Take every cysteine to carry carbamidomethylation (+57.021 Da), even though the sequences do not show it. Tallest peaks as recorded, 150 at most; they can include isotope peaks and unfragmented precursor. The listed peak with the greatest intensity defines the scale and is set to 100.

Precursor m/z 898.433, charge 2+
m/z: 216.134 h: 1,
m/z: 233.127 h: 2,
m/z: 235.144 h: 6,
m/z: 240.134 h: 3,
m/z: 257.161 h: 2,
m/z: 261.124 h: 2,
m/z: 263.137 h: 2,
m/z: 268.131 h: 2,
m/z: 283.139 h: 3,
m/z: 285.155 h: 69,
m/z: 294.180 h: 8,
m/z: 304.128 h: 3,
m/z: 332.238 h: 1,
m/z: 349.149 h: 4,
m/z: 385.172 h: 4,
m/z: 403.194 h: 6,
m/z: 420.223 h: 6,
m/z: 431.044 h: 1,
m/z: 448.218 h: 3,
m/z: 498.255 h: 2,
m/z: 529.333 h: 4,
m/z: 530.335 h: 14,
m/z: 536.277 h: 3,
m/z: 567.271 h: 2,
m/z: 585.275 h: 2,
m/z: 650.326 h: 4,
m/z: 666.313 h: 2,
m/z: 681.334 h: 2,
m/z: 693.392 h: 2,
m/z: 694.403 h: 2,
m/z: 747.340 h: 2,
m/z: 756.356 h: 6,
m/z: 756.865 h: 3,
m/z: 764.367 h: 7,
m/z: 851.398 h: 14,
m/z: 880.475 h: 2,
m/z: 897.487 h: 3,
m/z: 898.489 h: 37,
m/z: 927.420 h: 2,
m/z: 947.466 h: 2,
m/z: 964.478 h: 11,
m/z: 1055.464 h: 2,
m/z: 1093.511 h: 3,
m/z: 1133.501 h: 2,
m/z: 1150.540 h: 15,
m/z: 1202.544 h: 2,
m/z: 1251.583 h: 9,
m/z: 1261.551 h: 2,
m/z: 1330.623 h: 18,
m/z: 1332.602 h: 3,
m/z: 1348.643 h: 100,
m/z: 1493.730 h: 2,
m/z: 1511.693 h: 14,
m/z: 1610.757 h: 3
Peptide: GQVYPTGELSNNNQFK (99%)
Matched intensity: 76%; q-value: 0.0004; Observed mass: 1794.851 Da; Order not fixed by the main ion series: G1-Q2, N13-Q14, F15-K16
Peaks accounted for: 233.127: internal YP-CO | 235.144: internal VY-CO | 257.161: a3+ | 261.124: internal YP | 263.137: internal VY | 268.131: b3-NH3+ | 285.155: b3+ | 294.180: y2+ | 385.172: internal PTGE | 420.223: a4+ | 448.218: b4+ | 498.255: internal PTGEL | 536.277: y4+ | 567.271: y10-NH3++ | 650.326: y5+ | 666.313: y12-NH3++ | 747.340: y6-NH3+ | 756.356: y13++ | 756.865: y13++ isotope | 764.367: y6+ | 851.398: y7+ | 947.466: y8-NH3+ | 964.478: y8+ | 1093.511: y9+ | 1133.501: y10-NH3+ | 1150.540: y10+ | 1251.583: y11+ | 1330.623: y12-H2O+ | 1348.643: y12+ | 1511.693: y13+ | 1610.757: y14+

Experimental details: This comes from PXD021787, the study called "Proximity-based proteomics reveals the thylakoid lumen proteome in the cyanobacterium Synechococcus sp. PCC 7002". Species in the dataset: Synechococcus sp. and Picosynechococcus sp. PCC 7002. Conditions of this sample: strain: PCC 7002; material: cells; medium: A+ medium, 37 °C, continuous light; treatment: biotin-phenol 2.5 mM 30 min then H2O2 10 mM 1 min (APEX2 labelling); extract: streptavidin enrichment of biotinylated proteins, on-bead trypsin digest. enzyme=trypsin. Recorded on Q Exactive HF-X. The software merged each recognised isotope cluster into one peak at charge 1.